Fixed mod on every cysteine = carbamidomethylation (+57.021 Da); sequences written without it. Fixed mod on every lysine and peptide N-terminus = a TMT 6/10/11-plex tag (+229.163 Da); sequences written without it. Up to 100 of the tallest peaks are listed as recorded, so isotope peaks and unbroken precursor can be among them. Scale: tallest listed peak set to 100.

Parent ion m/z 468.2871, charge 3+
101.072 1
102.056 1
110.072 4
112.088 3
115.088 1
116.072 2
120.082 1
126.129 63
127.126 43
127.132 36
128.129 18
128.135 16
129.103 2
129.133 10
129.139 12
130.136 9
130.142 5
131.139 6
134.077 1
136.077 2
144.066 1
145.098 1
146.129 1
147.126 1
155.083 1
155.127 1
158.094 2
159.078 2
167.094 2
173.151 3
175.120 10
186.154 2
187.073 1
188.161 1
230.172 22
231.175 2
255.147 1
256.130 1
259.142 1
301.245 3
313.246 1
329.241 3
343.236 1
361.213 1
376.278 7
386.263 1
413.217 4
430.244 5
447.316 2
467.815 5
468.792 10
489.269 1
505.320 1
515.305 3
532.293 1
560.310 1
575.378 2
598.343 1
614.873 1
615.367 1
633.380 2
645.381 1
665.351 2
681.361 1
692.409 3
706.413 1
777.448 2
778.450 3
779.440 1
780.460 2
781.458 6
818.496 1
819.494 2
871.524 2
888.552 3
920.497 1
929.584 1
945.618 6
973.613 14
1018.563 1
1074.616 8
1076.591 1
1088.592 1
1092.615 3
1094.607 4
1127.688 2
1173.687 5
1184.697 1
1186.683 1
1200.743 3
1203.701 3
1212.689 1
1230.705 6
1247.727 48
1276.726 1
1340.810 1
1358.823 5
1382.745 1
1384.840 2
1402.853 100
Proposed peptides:
- VGETKPGTR	99%
Elemental formula: C55[13C]8H109N15[15N]2O18
Calculated monoisotopic mass: 1401.8346 Da
Precursor error: +3.5 ppm
Cleavages seen: 6 of 8
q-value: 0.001
Source protein: Probable periplasmic serine endoprotease DegP-like (H16_A2560, Q0K8M8)
Location: 346-354
Stretches of unproven order: T4-K5, P6-G7
What each peak is:
102.056 → E immonium
112.088 → R-NH3 immonium
126.129 → reporter
127.126 → reporter
127.132 → reporter
128.129 → reporter
128.135 → reporter
129.133 → reporter
129.139 → reporter
130.136 → reporter
130.142 → reporter
131.139 → reporter
158.094 → y1-NH3+
175.120 → y1+
230.172 → tag ion
231.175 → tag ion 13C
259.142 → y2-NH3+
301.245 → a1+
329.241 → b1+
386.263 → b2+
413.217 → y4-NH3+
430.244 → y4+
515.305 → b3+
598.343 → b4-H2O+
614.873 → b8++
871.524 → y6-NH3+
888.552 → y6+
945.618 → a5+
973.613 → b5+
1074.616 → y8+
1127.688 → b7+
1402.853 → p+

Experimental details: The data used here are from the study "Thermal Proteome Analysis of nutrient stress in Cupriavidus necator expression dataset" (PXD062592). Source species: Cupriavidus necator H16. Experimental condition: strain: H16; material: cells. Enzyme used for proteolysis: trypsin. Spectra from Q Exactive. Where isotope peaks gave a fragment's charge, it was converted to its singly charged m/z.